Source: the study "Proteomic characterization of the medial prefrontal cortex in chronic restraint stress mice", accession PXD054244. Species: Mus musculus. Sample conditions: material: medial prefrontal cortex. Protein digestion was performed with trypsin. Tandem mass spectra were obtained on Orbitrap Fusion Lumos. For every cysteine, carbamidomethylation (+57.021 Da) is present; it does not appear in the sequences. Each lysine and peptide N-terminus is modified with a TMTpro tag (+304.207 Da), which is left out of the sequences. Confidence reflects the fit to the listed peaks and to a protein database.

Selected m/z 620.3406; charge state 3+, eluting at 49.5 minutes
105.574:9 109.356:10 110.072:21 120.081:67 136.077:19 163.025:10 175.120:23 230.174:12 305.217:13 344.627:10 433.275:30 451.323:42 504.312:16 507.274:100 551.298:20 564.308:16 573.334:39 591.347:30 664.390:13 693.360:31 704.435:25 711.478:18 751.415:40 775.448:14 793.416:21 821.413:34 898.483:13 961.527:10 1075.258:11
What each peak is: [(175.120, "y1"), (551.298, "y4"), (664.390, "y5"), (751.415, "y6"), (898.483, "y7"), (433.275, "b1"), (504.312, "b2"), (591.347, "b3"), (704.435, "b4"), (961.527, "b7"), (573.334, "b3-H2O"), (120.081, "imm F"), (305.217, "cleaved tag")]
Ranked matches:
#1 QASLAADFSITQFR: 0.99
Theoretical neutral mass: 1857.9910 Da | Error: +4.8 ppm | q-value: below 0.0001 | Protein match: Probable phospholipid-transporting ATPase IIB (Atp9b, P98195) | Protein positions: 897-910 | Neutral mass: 1858.000 Da | Order not shown by the fragments: A5-D7, T11-F13